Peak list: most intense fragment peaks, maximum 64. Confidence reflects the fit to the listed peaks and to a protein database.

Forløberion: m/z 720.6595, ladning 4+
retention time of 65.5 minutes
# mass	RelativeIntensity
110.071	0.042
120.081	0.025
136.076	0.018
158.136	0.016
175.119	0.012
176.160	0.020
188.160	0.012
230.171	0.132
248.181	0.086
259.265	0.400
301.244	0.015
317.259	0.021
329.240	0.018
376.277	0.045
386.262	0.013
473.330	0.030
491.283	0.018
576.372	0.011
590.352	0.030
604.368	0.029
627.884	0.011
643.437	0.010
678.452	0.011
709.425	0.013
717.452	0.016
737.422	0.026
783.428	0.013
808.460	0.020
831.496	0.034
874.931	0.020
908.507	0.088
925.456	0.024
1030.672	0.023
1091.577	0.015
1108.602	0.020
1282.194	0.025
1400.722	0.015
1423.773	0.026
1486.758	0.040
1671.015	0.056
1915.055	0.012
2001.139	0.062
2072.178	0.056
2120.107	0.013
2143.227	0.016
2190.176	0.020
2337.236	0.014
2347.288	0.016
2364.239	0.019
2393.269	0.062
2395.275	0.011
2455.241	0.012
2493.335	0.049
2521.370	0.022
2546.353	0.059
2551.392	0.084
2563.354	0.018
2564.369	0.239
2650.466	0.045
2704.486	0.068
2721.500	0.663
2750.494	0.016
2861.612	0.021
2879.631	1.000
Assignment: (tmt)-VGFGFAAGGSEFGGK(tmt)PAEK(tmt)K(tmt) with a sodium ion in place of a proton (+21.982 Da) (unlocalised)
Posterior probability: 0.40
Observed mass: 2878.609 Da
Assigned peaks: 376.28 y1, 1671.02 y9, 2001.14 y13, 2072.18 y14, 2143.23 y15, 2347.29 y17, 2551.39 y19, 329.24 b1, 386.26 b2, 590.35 b4, 737.42 b5, 808.46 b6, 301.24 a1, 709.43 a5, 2879.63 precursor, 120.08 imm. F, 230.17 cleaved tag

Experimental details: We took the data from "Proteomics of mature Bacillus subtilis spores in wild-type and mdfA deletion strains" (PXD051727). Sample species: Bacillus subtilis PY79. Sample details: strain: PY79; material: mature spores; extract: high pH reversed-phase peptide fraction; fraction: 7. For digestion, trypsin was used. Data acquired on Orbitrap Fusion.